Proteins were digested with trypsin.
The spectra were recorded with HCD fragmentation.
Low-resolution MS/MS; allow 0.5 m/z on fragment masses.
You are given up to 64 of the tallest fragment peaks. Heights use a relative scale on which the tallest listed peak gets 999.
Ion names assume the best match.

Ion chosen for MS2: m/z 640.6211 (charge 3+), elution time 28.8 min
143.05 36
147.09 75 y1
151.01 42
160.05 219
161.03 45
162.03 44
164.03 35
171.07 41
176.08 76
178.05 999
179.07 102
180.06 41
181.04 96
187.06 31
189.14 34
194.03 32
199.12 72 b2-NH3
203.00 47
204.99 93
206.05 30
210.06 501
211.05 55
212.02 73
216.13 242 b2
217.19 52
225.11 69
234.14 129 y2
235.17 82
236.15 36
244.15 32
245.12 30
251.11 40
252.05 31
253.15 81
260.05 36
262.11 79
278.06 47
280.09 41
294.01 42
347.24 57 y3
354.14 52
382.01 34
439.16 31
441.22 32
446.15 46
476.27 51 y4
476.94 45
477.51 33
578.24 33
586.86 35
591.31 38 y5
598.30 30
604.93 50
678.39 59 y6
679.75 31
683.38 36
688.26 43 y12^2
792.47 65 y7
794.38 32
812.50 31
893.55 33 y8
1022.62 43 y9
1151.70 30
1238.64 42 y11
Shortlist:
* SQLTDHSEETNSDELSK	99%
PTMs: none; Share of listed intensity explained: 19%; Bond coverage: 12 of 16; Peptide ends: one end was not made by the enzyme; Stretches of unproven order: S1-Q2, L3-D5, S7-E8